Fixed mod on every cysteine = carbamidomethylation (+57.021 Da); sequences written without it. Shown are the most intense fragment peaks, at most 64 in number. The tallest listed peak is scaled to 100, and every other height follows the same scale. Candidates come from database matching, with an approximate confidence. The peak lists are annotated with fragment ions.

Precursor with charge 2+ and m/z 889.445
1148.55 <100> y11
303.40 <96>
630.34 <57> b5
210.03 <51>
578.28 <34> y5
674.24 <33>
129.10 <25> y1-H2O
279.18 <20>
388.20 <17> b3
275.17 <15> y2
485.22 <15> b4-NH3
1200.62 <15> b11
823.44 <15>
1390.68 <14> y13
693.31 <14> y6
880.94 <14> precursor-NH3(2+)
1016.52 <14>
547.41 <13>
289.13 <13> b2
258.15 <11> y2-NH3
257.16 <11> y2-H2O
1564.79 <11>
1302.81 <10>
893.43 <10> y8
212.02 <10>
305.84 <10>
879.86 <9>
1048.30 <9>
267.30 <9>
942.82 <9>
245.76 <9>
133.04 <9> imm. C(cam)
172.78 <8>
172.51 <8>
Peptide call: KCVNKPGTSLDSSEQK
Certainty: 0.90
Lower-ranked matches: none in contention
Modified residues: only the fixed ones | Chemical formula: C72H124N22O28S | Share of listed intensity explained: 52% | Cleavages seen: 7 of 15 | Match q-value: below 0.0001 | Protein: Mitochondrial import inner membrane translocase subunit (Dmel\CG34132, Q0E8V7) | Precursor neutral mass: 1776.875 Da

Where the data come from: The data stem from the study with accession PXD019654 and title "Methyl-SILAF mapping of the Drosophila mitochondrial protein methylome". This sample is of Drosophila melanogaster origin. The protein sample was treated with trypsin for digestion. Fragmented by HCD.